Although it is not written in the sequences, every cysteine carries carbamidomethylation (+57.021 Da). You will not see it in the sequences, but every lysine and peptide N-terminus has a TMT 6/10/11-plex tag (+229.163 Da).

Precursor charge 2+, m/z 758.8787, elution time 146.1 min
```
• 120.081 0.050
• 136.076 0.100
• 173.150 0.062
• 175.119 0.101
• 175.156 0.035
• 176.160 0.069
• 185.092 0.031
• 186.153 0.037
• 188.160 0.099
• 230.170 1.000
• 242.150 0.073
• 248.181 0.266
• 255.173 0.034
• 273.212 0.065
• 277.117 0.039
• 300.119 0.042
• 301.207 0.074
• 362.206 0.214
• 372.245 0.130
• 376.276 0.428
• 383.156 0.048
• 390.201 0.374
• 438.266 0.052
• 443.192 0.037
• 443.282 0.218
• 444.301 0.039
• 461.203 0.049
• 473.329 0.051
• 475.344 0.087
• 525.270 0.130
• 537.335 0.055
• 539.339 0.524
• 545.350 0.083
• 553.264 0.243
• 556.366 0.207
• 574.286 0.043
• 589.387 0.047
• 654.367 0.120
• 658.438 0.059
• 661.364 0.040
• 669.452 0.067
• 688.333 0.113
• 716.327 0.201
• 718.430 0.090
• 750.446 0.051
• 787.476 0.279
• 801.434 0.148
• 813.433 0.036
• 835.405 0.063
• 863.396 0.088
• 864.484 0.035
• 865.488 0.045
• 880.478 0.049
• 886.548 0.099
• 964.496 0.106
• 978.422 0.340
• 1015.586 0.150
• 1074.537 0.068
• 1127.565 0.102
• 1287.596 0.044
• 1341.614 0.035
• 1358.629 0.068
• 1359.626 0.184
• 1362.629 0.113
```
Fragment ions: 120.081: immonium F, 136.076: immonium Y, 230.170: intact tag, 362.206: a1, 376.276: y1, 390.201: b1, 525.270: a2, 539.339: y2, 553.264: b2, 654.367: y3, 688.333: a3, 716.327: b3, 801.434: y4, 835.405: a4, 863.396: b4, 964.496: y5, 978.422: b5, 1127.565: y6
Match: CYYFDYK - high, 99%
Modifications: only the fixed ones
Share of listed intensity explained: 54%
Cleavages seen: 6 of 6
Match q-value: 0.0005
From protein: 26S proteasome non-ATPase regulatory subunit 8 (PSMD8, P48556)
Residues the ladder does not order: none

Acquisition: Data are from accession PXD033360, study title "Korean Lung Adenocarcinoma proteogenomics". Taxon: Homo sapiens. Experimental condition: material: lung tissue; clinical group: never-smoker lung adenocarcinoma without EGFR or ALK alteration; extract: tryptic peptides, high-pH reversed-phase fraction, global proteome; fraction: 7. The proteins were cleaved with trypsin. Mass spectrometer: Q Exactive. Fragmentation method: HCD.